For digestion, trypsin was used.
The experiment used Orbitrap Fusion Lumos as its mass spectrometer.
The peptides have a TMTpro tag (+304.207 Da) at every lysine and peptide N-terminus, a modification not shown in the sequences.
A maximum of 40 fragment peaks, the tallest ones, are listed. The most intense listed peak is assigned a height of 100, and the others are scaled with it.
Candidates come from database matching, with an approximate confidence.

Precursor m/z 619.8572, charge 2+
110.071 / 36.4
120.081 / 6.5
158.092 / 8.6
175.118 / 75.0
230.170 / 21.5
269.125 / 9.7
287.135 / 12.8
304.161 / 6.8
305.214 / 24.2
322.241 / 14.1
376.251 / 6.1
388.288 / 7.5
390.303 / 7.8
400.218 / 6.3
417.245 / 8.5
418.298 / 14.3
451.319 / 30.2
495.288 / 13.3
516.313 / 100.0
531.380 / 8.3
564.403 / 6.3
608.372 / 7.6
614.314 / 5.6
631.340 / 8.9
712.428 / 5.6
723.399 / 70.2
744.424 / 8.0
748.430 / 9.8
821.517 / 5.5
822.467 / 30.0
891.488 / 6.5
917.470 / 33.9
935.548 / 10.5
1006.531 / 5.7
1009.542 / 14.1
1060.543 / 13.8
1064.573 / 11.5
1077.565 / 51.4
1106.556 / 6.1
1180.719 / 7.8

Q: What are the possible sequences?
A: W[+3.9949]LDVIER
Certainty: strong, 90%
Runners-up: nothing close

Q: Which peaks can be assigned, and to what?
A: 158.092: y1-NH3, 175.118: y1, 287.135: y2-NH3, 304.161: y2, 305.214: intact tag, 400.218: y3-NH3, 417.245: y3, 495.288: b1, 516.313: y4, 608.372: b2, 614.314: y5-NH3, 631.340: y5, 723.399: b3, 744.424: y6, 822.467: b4, 935.548: b5

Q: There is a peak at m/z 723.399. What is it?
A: At m/z 723.399: b3, corresponding to the first 3 residues (WLD), charge 1+.

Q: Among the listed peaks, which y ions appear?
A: y1, y2, y3, y4, y5 and y6.

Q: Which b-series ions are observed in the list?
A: b1, b2, b3, b4 and b5.

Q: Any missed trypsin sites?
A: None were missed.